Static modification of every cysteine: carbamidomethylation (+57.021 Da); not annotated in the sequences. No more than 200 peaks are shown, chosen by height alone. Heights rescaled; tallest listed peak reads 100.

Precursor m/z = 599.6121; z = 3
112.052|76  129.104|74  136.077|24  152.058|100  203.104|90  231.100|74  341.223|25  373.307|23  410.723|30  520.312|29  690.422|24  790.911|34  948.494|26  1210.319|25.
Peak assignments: y5 (520.312) | y7 +AV (690.422) | y9 +EE (948.494) | b2 +TE (231.100) | y1-H2O (129.104) | a2 (203.104)
Proposed peptide: TEEATEGMEEAVSSKAK (prob. 0.90)
Modifications: none
Precursor error: -0.1 ppm
Explained intensity: 49%
Cleavages seen: 4 of 16
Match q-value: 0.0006
Measured neutral mass: 1795.814 Da
Order taken from the database: T1-E2, E3-M8, A11-V12, S13-K17

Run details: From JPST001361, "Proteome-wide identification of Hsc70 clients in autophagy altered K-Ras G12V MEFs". Organism: Mus musculus. Conditions of this sample: strain: mouse embryonic fibroblasts, K-Ras G12V; material: cells; extract: Hsc70 co-immunoprecipitation. Proteolytic enzyme: trypsin. Recorded on Q Exactive.